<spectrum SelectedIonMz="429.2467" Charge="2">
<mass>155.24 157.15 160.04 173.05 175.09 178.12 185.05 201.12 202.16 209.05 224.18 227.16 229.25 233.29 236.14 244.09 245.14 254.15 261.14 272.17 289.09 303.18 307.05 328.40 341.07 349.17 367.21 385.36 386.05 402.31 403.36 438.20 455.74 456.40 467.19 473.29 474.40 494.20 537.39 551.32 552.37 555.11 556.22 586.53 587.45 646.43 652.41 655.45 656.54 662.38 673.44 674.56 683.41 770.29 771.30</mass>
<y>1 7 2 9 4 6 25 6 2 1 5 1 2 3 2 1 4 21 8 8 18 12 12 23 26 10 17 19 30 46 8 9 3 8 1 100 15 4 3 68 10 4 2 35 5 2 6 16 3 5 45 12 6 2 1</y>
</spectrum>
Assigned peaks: 175.09: y1, 185.05: b2, 254.15: b3-H2O, 272.17: b3, 303.18: y2, 328.40: y6-H2O 2+, 367.21: b4-H2O, 385.36: b4 or y3-NH3, 386.05: y7 2+, 402.31: y3, 403.36: y3 M+1, 438.20: b5-H2O, 456.40: b5 or y4-NH3, 473.29: y4, 474.40: y4 M+1, 537.39: b6-H2O, 586.53: y5, 587.45: y5 M+1, 655.45: y6-H2O or a7, 673.44: y6, 674.56: y6 M+1, 683.41: b7
Peptide: SPSLAVQR
How sure: 99%
Lower-ranked matches: none found
PTMs: none
Chemical formula: C36H64N12O12
Mass error: +2.5 ppm
Share of listed intensity explained: 66%
Backbone bonds with an ion: 7 of 7
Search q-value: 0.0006
Measured neutral mass: 856.479 Da
Residues the ladder does not order: none

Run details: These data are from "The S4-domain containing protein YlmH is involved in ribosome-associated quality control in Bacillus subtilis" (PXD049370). Sampled organism(s): Bacillus subtilis subsp. subtilis str. 168. Recorded for this sample: strain: 168; material: cells; medium: LB; extract: anti-FLAG affinity pull-down, in-gel tryptic digest. Protein digestion was performed with trypsin. These spectra were measured on Q Exactive Plus. Fragment m/z values are accurate only to about 0.5.